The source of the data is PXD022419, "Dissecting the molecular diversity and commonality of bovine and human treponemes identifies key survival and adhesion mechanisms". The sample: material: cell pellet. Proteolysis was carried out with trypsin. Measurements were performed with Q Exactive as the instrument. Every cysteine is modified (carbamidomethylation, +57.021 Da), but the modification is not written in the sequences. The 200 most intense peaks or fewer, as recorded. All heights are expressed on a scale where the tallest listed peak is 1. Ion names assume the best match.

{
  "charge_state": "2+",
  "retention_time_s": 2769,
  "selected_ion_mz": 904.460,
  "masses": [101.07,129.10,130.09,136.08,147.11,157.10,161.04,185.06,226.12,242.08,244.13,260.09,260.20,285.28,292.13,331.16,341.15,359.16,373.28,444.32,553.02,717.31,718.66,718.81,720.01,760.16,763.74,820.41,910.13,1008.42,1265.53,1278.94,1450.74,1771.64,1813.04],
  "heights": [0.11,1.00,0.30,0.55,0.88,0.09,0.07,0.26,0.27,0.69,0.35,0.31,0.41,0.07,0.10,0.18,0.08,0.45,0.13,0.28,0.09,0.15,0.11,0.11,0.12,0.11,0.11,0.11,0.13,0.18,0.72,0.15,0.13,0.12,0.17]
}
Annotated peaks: y1-H2O = 129.10; y1 = 147.11; b12 = 1265.53; b3-H2O = 242.08; Y immonium = 136.08; b4 = 359.16; y2 = 260.20; internal DK = 244.13; b3 = 260.09; y1-NH3 = 130.09; y4 = 444.32; b2-H2O = 185.06; a4 = 331.16; b10 = 1008.42; b7 = 717.31; y3 = 373.28; Q immonium = 101.07; internal YQ = 292.13; internal GV = 157.10; b4-H2O = 341.15
Proposed sequence: DSGVDKDAGYQEVALIK
ID confidence: 99%
Modified residues: none; Chemical formula: C78H126N20O29; Theoretical neutral mass: 1806.9000 Da; Bonds covered: 9 of 16; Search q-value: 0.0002; Protein match: Phosphoribosylformylglycinamidine cyclo-ligase (purM, A0A0B7GSA3); Position in protein: 7-23; Observed mass: 1806.905 Da